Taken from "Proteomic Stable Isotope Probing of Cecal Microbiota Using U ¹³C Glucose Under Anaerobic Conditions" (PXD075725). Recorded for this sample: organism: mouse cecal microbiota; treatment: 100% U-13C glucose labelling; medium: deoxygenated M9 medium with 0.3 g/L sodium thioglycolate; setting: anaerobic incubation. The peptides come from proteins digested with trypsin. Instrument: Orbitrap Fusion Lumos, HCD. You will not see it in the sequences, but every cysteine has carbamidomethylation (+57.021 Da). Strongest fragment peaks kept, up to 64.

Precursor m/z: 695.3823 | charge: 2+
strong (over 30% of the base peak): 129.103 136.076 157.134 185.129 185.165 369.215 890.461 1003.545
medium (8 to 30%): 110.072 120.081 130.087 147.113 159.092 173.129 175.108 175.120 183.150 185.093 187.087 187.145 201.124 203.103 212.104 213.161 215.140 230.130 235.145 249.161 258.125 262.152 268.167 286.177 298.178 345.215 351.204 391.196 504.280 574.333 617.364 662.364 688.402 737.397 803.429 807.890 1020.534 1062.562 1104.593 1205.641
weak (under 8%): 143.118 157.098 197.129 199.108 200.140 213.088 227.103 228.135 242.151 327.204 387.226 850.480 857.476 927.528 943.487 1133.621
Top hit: AITTLSDAIIESR (confidence 99%)
Chemical formula: C59H104N16O22; Precursor error: -0.8 ppm; Explained intensity: 53%; Bonds covered: 11 of 12; Neutral mass: 1388.750 Da
Fragment matches:
175.120,y1
262.152,y2
391.196,y3
504.280,y4
617.364,y5
688.402,y6
803.429,y7
890.461,y8
1003.545,y9
1104.593,y10
1205.641,y11
185.129,b2
286.177,b3
387.226,b4
268.167,b3-H2O
369.215,b4-H2O
157.134,a2
173.129,int. LS-CO
175.108,int. TT-CO
185.093,int. TT-H2O
187.145,int. IT-CO
197.129,int. IT-H2O
201.124,int. LS
203.103,int. TT
215.140,int. IT